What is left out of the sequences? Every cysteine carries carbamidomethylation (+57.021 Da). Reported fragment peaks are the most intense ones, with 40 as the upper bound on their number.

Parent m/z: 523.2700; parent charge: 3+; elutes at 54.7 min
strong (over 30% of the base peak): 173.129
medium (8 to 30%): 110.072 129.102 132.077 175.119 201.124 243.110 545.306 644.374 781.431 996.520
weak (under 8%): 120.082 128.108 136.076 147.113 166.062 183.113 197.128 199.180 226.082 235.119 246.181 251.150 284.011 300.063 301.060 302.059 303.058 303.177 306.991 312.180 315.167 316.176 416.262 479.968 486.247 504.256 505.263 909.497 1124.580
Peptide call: SINQQSGAHVELQR isolated at M+1
Confidence: 0.65
Runners-up: SINQ(deam)QSGAHVELQR (0.20)
Taxon: Homo sapiens
Peak annotations, assuming the first:
175.119	y1 +R
303.177	y2 +Q
416.262	y3 +L
545.306	y4 +E
644.374	y5 +V
781.431	y6 +H
909.497	y8 +GA
996.520	y9 +S
1124.580	y10 +Q
201.124	b2 +SI
315.167	b3 +N
183.113	b2-H2O
173.129	a2
243.110	internal NQ
110.072	imm H

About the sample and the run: Species of origin: Homo sapiens. Sample details: strain: HEK293T; material: cells; method: Q Exactive, data-dependent MS/MS. Cleaved with trypsin. The technique used to fragment the peptides was HCD.